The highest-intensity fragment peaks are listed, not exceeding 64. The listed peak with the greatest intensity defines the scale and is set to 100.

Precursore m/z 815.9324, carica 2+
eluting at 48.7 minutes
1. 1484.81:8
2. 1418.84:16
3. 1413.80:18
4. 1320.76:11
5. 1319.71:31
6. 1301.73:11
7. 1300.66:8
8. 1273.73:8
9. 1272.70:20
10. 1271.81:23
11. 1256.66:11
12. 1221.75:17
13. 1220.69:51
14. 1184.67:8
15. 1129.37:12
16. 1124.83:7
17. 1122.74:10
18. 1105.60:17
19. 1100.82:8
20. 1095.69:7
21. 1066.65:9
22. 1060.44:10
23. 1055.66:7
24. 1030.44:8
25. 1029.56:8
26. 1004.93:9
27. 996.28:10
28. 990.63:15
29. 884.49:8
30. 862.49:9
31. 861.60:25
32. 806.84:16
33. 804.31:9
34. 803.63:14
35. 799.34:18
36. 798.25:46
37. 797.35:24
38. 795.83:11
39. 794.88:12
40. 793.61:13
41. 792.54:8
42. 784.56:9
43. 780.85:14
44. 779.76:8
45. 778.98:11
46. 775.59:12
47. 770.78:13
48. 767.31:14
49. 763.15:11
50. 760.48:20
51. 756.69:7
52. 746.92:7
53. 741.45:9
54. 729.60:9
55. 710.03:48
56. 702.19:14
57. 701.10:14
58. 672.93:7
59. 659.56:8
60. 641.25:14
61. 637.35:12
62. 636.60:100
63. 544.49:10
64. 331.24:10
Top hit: IVVVDDETTNDVIAK
Chance of being right: 0.99
Mods: none | Chemical formula: C70H119N17O27 | Theoretical neutral mass: 1629.8461 Da | Explained intensity: 34% | Backbone bonds with an ion: 11 of 14 | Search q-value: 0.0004 | Precursor neutral mass: 1629.850 Da | Residues whose order the peaks leave open: I1-V2, N10-V12
Peak labels: 331.24 [y3] | 659.56 [y6] | 710.03 [y13 2+] | 760.48 [y7] | 861.60 [y8] | 862.49 [y8 M+1] | 990.63 [y9] | 1105.60 [y10] | 1184.67 [b11-NH3] | 1220.69 [y11] | 1221.75 [y11 M+1] | 1300.66 [b12] | 1301.73 [y12-H2O] | 1319.71 [y12] | 1320.76 [y12 M+1] | 1413.80 [b13] | 1418.84 [y13] | 1484.81 [b14]

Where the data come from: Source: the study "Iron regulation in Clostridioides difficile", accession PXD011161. Sample from Clostridioides difficile 050-P50-2011. The study examines how Clostridioides difficile adapts to iron limitation and what role the ferric uptake regulator Fur plays, using transcriptomics, proteomics and metabolomics. Wild type and a fur mutant were grown in minimal medium with low (0.2 µM) or high (15 µM) iron and harvested in exponential phase. Sample details: material: cells (cytoplasmic proteome); genotype: wild type; treatment: high iron; dose: 15 µM iron; time: exponential growth phase; medium: Clostridium difficile minimal medium (CDMM). Digested with trypsin. The instrument in this experiment was LTQ Orbitrap Elite; ions were fragmented by CID. MS2 resolution: low (0.5 m/z tolerance).